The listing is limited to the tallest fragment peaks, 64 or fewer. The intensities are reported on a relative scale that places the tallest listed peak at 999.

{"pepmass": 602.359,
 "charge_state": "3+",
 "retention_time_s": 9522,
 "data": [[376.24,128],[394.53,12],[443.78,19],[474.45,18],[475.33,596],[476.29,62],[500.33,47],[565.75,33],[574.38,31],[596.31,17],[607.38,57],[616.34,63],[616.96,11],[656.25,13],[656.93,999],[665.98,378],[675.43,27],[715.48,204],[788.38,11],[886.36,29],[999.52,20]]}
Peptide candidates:
* (tmt)-NLQSDVLMTVVK(tmt) (confident)
PTMs: a TMT 6/10/11-plex tag on the N-terminus and a TMT 6/10/11-plex tag on K12 | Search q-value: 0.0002 | Source protein: ATP-dependent DNA/RNA helicase DHX36 (DHX36, Q9H2U1) | Protein's organism: Homo sapiens | Measured neutral mass: 1804.055 Da | Residues the ladder does not order: N1-V6
Peak annotations: [(376.24, "y1+"), (475.33, "y2+"), (476.29, "y2+ iso1"), (500.33, "b7++"), (565.75, "b8++"), (574.38, "y3+"), (607.38, "b9-H2O++"), (616.34, "b9++"), (656.93, "b10-H2O++"), (665.98, "b10++"), (675.43, "y4+"), (715.48, "b11++"), (886.36, "b6+"), (999.52, "b7+")]

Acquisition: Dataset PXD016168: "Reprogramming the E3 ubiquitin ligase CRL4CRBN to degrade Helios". Material from Homo sapiens was analysed. Experimental condition: run type: fraction series; strain: Jurkat; material: cells; health: T-cell acute lymphoblastic leukemia cell line; time: 4 hours; tmt channels: vehicle (DMSO) x3, ALV1 1 µM, ALV2 1 µM; fraction: 4. Proteins were subjected to digestion with trypsin. MS2 spectra: CID, acquired on Orbitrap Fusion Lumos. Fragment masses are of low resolution, good to about 0.5 m/z.